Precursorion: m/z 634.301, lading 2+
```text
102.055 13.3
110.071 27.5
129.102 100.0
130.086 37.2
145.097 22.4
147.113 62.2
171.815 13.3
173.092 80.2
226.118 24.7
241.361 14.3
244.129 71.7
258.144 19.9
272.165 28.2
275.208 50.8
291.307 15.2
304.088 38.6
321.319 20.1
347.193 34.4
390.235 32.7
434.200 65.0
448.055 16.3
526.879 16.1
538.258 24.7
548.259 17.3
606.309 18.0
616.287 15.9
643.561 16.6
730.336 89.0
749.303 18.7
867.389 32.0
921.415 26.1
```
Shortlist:
1. TAVEHGGPGDAEK 99%
Calculated monoisotopic mass: 1266.5840 Da
Matched intensity: 65%
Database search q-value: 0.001
Termini: one end was not made by the enzyme
Residues the ladder does not order: T1-A2, P8-D10, A11-E12
Annotation: {"129.102": "y1-H2O+", "730.336": "y8+", "173.092": "b2+", "434.200": "y9++", "147.113": "y1+", "130.086": "y1-NH3+", "347.193": "y3+", "867.389": "y9+", "272.165": "b3+", "110.071": "imm. H", "921.415": "b10+", "538.258": "b5+", "145.097": "a2+", "258.144": "y2-H2O+", "548.259": "y11++", "616.287": "y6+", "102.055": "imm. E"}

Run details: Material from Maribacter sp. MAR_2009_72 was analysed. Cells pelleted, bead-beating lysis, short SDS-PAGE run, in-gel trypsin digestion, C18 desalting; EASY-nLC 1200 with self-packed C18 column, 85 min gradient, Q Exactive HF data-dependent top 15 acquisition, label-free quantification. Sample conditions: strain: MAR_2009_72 (DSM 29384); material: cells; medium: HaHa_100V with 0.3 g/L casamino acids; treatment: galactose; dose: 2 g/L; time: harvest at OD600 0.25. enzyme=trypsin. Fragment spectra were generated by HCD and measured on Q Exactive HF.